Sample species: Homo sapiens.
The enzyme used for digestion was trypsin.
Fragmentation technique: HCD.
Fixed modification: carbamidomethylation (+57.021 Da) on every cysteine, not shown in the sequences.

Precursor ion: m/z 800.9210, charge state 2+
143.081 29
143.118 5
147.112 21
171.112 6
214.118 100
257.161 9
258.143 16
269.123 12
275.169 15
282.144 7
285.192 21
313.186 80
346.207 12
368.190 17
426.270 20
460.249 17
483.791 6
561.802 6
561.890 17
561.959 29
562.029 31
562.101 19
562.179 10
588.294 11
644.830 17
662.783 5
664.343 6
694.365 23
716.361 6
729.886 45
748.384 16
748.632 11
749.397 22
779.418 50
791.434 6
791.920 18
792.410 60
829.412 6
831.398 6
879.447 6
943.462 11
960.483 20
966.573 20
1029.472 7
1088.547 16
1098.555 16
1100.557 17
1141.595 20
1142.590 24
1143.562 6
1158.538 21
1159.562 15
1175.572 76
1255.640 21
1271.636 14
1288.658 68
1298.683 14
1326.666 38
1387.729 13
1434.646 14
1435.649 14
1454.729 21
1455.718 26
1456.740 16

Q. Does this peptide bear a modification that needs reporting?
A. Yes, as follows: carbamylation on the N-terminus.

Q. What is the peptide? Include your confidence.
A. (carb)-VAVLSQNRTENAQK
Reliability: secure, 99%

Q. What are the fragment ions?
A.
| m/z | ion |
|---|---|
| 147.11 | y1 |
| 275.17 | y2 |
| 346.21 | y3 |
| 460.25 | y4 |
| 960.48 | y8 |
| 1088.55 | y9 |
| 1175.57 | y10 |
| 588.29 | y10^2+ |
| 1288.66 | y11 |
| 644.83 | y11^2+ |
| 1387.73 | y12 |
| 694.37 | y12^2+ |
| 729.89 | y13^2+ |
| 143.08 | b1 |
| 214.12 | b2 |
| 313.19 | b3 |
| 426.27 | b4 |
| 1141.60 | b10 |
| 1255.64 | b11 |
| 1326.67 | b12 |
| 1454.73 | b13 |
| 257.16 | y2-H2O |
| 258.14 | y2-NH3 |
| 829.41 | y7-NH3 |
| 943.46 | y8-NH3 |
| 1158.54 | y10-NH3 |
| 1271.64 | y11-NH3 |
| 285.19 | a3 |
| 1298.68 | a12 |
| 791.92 | precursor-H2O^2+ |
| 792.41 | precursor-NH3^2+ |
| 143.12 | int. AV-CO |
| 171.11 | int. AV |
| 1142.59 | b10 M+1 |

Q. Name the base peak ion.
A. The signal at m/z 214.118 is annotated b2: the first 2 residues (VA), charge 1+.

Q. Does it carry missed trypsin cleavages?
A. Yes; the enzyme missed 1, after R8.